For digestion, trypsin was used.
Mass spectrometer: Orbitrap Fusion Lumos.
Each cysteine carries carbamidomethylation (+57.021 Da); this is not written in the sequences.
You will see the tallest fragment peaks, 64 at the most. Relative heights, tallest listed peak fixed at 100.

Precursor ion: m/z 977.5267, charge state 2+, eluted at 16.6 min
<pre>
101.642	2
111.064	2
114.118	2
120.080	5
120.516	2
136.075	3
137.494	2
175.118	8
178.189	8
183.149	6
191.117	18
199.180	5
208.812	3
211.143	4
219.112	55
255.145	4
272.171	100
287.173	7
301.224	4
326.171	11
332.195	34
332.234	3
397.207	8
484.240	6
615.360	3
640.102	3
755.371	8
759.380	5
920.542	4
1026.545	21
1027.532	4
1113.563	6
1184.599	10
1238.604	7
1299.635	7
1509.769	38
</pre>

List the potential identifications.
AFLIPLDASPGIMLQDPR (confidence 0.99)

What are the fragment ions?
| m/z | ion |
|---|---|
| 175.118 | y(1) |
| 272.171 | y(2) |
| 759.380 | y(6) |
| 1026.545 | y(9) |
| 1113.563 | y(10) |
| 1184.599 | y(11) |
| 1299.635 | y(12) |
| 1509.769 | y(14) |
| 219.112 | b(2) |
| 332.195 | b(3) |
| 255.145 | y(2)-NH3 |
| 191.117 | a(2) |
| 183.149 | int(IP-CO) |
| 211.143 | int(IP) |
| 326.171 | int(PLD) |
| 397.207 | int(PLDA) |
| 484.240 | int(PLDAS) |
| 120.080 | imm(F) |